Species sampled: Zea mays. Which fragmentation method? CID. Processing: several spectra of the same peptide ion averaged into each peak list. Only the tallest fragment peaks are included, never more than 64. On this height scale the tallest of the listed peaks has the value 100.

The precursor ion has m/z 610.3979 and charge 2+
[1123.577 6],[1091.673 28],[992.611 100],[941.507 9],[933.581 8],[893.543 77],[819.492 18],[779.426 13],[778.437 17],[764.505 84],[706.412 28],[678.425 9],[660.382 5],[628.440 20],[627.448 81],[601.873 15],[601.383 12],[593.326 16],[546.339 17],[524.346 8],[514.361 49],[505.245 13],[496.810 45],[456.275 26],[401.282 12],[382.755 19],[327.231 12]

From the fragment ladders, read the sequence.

A neutral mass of 1218.781 Da follows from the precursor at m/z 610.3979 with charge 2+.

The y series goes from the C-terminus, and its starting value is water plus a proton (19.018):
y(n) 401.282: +382.264 = a stretch of undetermined residues
y(n) 514.361: +113.079 = L/I
y(n) 627.448: +113.087 = L/I
y(n) 764.505: +137.057 = H
y(n) 893.543: +129.038 = E
y(n) 992.611: +99.068 = V
y(n) 1091.673: +99.062 = V
MH+ exceeds the last y ion by 128.12, corresponding to K

The b series is read from the N-terminus and starts from a proton (1.007):
b(n) 327.231: +326.224 = a stretch of undetermined residues
b(n) 456.275: +129.044 = E
b(n) 593.326: +137.051 = H
b(n) 706.412: +113.086 = L/I
b(n) 819.492: +113.080 = L/I
(MH+ - H2O) less the final b ion: 382.29 = a stretch of undetermined residues

Putting the steps together: KVVEHLL[gap 382.264]. This is not a full sequence. Leu and Ile weigh the same, so both are written L.

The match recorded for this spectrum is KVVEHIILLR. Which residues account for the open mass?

Gap 382.264 -> LLR (382.269)
Calculated mass 1218.781 Da; observed 1218.781 Da.

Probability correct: 99%
Fragment assignments:
992.611	y8
764.505	y6
627.448	y5
893.543	y7
514.361	y4
496.810	y8^2
1091.673	y9
706.412	b6
456.275	b4
382.755	y6^2
819.492	b7
546.339	y9^2
593.326	b5
601.873	prec-NH3^2
601.383	prec-H2O^2
327.231	b3
401.282	y3
678.425	a6